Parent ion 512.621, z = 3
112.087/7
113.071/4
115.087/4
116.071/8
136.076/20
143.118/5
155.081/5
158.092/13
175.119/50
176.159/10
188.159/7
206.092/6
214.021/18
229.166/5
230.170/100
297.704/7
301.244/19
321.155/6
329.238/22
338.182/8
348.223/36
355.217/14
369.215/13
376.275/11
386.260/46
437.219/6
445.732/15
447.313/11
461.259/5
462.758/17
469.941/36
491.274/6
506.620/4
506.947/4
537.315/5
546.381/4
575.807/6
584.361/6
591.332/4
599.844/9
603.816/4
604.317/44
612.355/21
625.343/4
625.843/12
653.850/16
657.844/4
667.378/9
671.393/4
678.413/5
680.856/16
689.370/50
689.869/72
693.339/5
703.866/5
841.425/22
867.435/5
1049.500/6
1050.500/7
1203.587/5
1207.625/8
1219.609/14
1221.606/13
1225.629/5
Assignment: [TMT6plex]-VGPENDK[TMT6plex]YR [0.99]
Elemental formula: C62[13C]8H112N16[15N]2O20
Calculated monoisotopic mass: 1534.8509 Da
Explained intensity: 51%
Bond coverage: 6 of 8
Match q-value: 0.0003
Protein's organism: Equus caballus
Order taken from the database: P3-E4, N5-D6
Assignments:
230.17	intact tag
175.12	y1
386.26	b2
604.32	y8²⁺
348.22	y3²⁺
841.43	b6
329.24	b1
612.36	b4
136.08	imm. Y
301.24	a1
462.76	y5²⁺
158.09	y1-NH3
599.84	b7²⁺
1207.63	y8
338.18	y2
112.09	imm. R-NH3
575.81	y7²⁺
584.36	a4
321.16	y2-NH3
678.41	y3-NH3
591.33	b7-NH3²⁺
506.95	parent-NH3³⁺
506.62	parent-H2O³⁺

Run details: The sample material stems from Equus caballus. Sample details: strain: Warmblood; material: gluteus medius muscle; mixed groups: myofibrillar myopathy and control horses in one TMT10 set; extract: RIPA buffer protein extract, tryptic peptides. Proteolysis: trypsin. Instrument for these spectra: Q Exactive HF.